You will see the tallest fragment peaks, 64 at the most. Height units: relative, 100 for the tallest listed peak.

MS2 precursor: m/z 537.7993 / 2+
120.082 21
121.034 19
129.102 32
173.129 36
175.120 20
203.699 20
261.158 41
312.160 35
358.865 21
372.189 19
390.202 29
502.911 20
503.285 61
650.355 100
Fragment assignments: 261.158 [y2]; 390.202 [y3]; 503.285 [y4]; 650.355 [y5]; 312.160 [b3]; 129.102 [y1-H2O]; 372.189 [y3-H2O]; 120.082 [imm. F]
Leading candidate: (pyro)-QISIFLENK, 99%
Monoisotopic mass: 1073.5757 Da
Precursor mass error: +7.8 ppm
Bonds covered: 5 of 8
Protein: Uncharacterized conserved protein, contains tandem ACT domains (SAMN02745219_02954, A0A1M6KRE1)
Location: 5-13
Precursor neutral mass: 1073.584 Da
Order not fixed by the main ion series: Q1-S3, N8-K9

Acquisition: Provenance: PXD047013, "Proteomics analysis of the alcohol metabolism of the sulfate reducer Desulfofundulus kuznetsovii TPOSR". The sample under study is from Desulfofundulus sp. TPOSR. Sample details: strain: TPOSR (DSM 110707); genome: GCF_011393055.1; material: cells; treatment: lactate (20 mM) as electron donor; time: mid-exponential phase. Protease for the digest: trypsin. The instrument was Orbitrap Exploris 480, and the fragmentation method was HCD.